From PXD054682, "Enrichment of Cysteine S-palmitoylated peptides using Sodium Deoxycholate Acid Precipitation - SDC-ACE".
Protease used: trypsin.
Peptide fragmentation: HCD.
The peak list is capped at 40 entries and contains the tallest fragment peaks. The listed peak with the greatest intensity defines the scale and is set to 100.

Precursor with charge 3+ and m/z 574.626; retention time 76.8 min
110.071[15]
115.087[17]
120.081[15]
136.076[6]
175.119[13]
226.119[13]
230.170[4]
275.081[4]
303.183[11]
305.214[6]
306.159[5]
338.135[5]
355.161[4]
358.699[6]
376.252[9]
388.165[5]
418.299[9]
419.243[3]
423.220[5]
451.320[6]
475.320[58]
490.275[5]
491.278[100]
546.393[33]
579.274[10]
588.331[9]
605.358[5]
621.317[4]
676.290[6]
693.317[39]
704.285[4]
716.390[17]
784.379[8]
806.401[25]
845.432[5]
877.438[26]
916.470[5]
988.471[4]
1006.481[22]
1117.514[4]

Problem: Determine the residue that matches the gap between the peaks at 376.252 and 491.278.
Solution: A residue mass of 115.027, that of aspartate (D), matches the observed gap of 115.026.

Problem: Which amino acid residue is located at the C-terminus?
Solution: Arginine (R)

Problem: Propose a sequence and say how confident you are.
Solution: [TMTpro]-ADPQEAINC[Carbamidomethyl]LMR [high, 99%]

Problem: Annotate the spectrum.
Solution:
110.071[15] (unknown)
115.087[17] (unknown)
120.081[15] (unknown)
136.076[6] (unknown)
175.119[13] (y1)
226.119[13] (int(PQ))
230.170[4] (unknown)
275.081[4] (int(NC[Carbamidomethyl]))
303.183[11] (unknown)
305.214[6] (whole tag)
306.159[5] (y2)
338.135[5] (unknown)
355.161[4] (int(PQE))
358.699[6] (unknown)
376.252[9] (b1)
388.165[5] (int(INC[Carbamidomethyl]))
418.299[9] (unknown)
419.243[3] (y3)
423.220[5] (unknown)
451.320[6] (unknown)
475.320[58] (unknown)
490.275[5] (unknown)
491.278[100] (b2)
546.393[33] (unknown)
579.274[10] (y4)
588.331[9] (b3)
605.358[5] (unknown)
621.317[4] (unknown)
676.290[6] (y5-NH3)
693.317[39] (y5)
704.285[4] (unknown)
716.390[17] (b4)
784.379[8] (unknown)
806.401[25] (y6)
845.432[5] (b5)
877.438[26] (y7)
916.470[5] (b6)
988.471[4] (y8-H2O)
1006.481[22] (y8)
1117.514[4] (y9-NH3)

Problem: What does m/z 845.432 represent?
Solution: That's b5 at m/z 845.432, in other words the first 5 residues (ADPQE), charge 1+.

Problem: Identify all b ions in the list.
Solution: b1, b2, b3, b4, b5 and b6.

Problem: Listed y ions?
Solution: y1, y2, y3, y4, y5, y6, y7 and y8.

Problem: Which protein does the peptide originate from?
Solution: Alpha-soluble NSF attachment protein (Napa, Q9DB05, Mus musculus), residues 95 to 106.